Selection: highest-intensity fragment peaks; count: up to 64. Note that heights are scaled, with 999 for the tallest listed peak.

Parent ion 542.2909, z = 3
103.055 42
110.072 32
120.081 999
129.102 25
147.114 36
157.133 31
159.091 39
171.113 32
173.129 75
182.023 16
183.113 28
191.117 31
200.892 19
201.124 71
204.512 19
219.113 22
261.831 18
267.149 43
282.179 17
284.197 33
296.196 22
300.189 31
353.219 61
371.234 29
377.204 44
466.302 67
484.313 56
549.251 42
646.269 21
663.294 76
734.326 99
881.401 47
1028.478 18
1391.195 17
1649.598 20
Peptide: ISIVALFFANGDTEK
Probability correct: 99%
Molecular formula: C75H117N17O23; Calculated mass: 1623.8508 Da; Mass error: +0.0 ppm; Matched intensity: 83%; Bonds covered: 9 of 14; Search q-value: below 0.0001; From protein: Ribonucleoside-diphosphate reductase subunit alpha (nrdE, P50620); Species: Bacillus subtilis; Measured neutral mass: 1623.851 Da; Order not fixed by the main ion series: I1-S2, I3-A5, G11-D12, T13-E14
Annotated peaks:
147.114: y1
377.204: y3
549.251: y5
663.294: y6
734.326: y7
881.401: y8
1028.478: y9
201.124: b2
484.313: b5
129.102: y1-18
646.269: y6-17
183.113: b2-18
296.196: b3-18
466.302: b5-18
173.129: a2
171.113: VA internal
191.117: FA-28 internal
219.113: FA internal
282.179: SIV-18 internal
284.197: IVA internal
300.189: SIV internal
120.081: immonium F

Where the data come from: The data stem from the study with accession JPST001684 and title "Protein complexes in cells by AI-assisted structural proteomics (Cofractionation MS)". In terms of species, the sample is from Bacillus subtilis subsp. subtilis str. 168. Conditions of this sample: strain: 168. Proteins were digested with trypsin. MS used: Q Exactive.